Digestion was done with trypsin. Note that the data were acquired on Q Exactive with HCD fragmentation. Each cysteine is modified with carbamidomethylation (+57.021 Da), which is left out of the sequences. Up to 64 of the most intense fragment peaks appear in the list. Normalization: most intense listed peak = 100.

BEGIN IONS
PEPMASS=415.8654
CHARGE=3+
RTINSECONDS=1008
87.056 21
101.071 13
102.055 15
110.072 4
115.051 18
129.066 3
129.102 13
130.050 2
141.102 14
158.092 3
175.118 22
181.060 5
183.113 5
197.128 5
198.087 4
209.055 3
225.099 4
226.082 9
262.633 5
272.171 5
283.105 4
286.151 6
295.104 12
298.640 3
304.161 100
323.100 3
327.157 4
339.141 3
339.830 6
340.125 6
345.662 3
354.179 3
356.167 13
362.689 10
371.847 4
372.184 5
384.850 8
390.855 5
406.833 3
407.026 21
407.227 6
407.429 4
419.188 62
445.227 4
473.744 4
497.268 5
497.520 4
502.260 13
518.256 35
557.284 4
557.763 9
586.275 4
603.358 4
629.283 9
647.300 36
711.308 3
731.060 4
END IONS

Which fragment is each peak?
87.056 -> immonium N, 101.071 -> a1, 102.055 -> immonium E, 115.051 -> int. GG, 158.092 -> y1-NH3, 175.118 -> y1, 225.099 -> b2-H2O, 226.082 -> b2-NH3, 283.105 -> b3-NH3, 286.151 -> y2-H2O, 304.161 -> y2, 339.141 -> b4-H2O, 340.125 -> b4-NH3, 419.188 -> y3, 445.227 -> y6^2, 518.256 -> y4, 629.283 -> y5-H2O, 647.300 -> y5, 711.308 -> b6-NH3

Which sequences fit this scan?
QNGGK[+114.0429]EVDER
Posterior probability: 99%

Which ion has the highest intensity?
For m/z 304.161, the assignment is y2: the last 2 residues (ER), charge 1+.

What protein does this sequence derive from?
Protein mono-ADP-ribosyltransferase PARP12 (Parp12, Q8BZ20), residues 561 to 570.

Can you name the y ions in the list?
y1, y2, y3, y4, y5 and y6.